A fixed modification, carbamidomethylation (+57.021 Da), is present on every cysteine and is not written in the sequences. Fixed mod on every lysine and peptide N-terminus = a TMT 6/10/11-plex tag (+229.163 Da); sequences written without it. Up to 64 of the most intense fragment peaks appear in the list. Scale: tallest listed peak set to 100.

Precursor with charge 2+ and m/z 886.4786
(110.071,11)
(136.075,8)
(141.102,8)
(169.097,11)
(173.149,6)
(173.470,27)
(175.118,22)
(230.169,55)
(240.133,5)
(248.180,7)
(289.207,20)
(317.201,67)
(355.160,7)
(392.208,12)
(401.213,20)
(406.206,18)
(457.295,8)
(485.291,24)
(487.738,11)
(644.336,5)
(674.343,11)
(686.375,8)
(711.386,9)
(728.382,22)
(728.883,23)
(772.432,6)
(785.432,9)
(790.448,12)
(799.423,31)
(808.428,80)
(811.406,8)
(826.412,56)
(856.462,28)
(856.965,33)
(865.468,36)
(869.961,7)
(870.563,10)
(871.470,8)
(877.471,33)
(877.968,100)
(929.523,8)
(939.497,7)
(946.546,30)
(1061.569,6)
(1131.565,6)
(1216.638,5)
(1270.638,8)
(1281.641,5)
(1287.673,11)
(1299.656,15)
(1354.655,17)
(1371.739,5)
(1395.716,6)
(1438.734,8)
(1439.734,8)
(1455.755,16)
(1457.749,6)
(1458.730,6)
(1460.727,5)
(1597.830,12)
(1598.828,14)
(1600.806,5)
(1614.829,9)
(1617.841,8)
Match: SPAPEDIYLRPER
Match probability: 99%
Next best: nothing close
Mods: only the fixed ones
Molecular formula: C76[13C]4H127N20[15N]O24
Monoisotopic mass: 1770.9467 Da
Mass error: -2.3 ppm
Protein: Phenol 2-monooxygenase-like protein (CTHT_0053520, G0SDZ2)
Location: 556-568
Species: Chaetomium thermophilum
Order taken from the database: P2-A3, P4-E5, Y8-R10, P11-E12
Marked peaks:
| m/z | ion |
|---|---|
| 136.075 | imm Y |
| 141.102 | int PA-CO |
| 169.097 | int PA |
| 175.118 | y1 |
| 230.169 | whole tag |
| 289.207 | a1 |
| 317.201 | b1 |
| 401.213 | y3 |
| 457.295 | a3 |
| 485.291 | b3 |
| 644.336 | y10++ |
| 686.375 | b10++ |
| 711.386 | b5 |
| 728.382 | y12++ |
| 728.883 | y12++ isotope |
| 799.423 | b12++ |
| 826.412 | b6 |
| 877.471 | precursor-H2O++ |
| 877.968 | precursor-NH3++ |
| 929.523 | y7-NH3 |
| 939.497 | b7 |
| 946.546 | y7 |
| 1061.569 | y8 |
| 1270.638 | y10-NH3 |
| 1287.673 | y10 |
| 1371.739 | b10 |
| 1438.734 | y12-NH3 |
| 1439.734 | y12-NH3 isotope |
| 1455.755 | y12 |
| 1597.830 | b12 |
| 1598.828 | b12 isotope |

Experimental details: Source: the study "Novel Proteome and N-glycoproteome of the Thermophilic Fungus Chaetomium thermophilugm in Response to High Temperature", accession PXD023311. The sample was sourced from Thermochaetoides thermophila. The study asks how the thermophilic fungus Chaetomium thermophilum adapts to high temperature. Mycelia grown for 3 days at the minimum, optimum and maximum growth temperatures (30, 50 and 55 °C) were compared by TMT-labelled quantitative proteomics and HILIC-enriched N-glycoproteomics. Experimental condition: strain: CGMCC 3.17990; material: mycelium; medium: CCM medium; time: 3 days growth; temperature: 30, 50 and 55 °C mixed in one TMT set; fraction: 13. The digesting enzyme was trypsin. Mass spectrometer Q Exactive Plus, fragmentation HCD.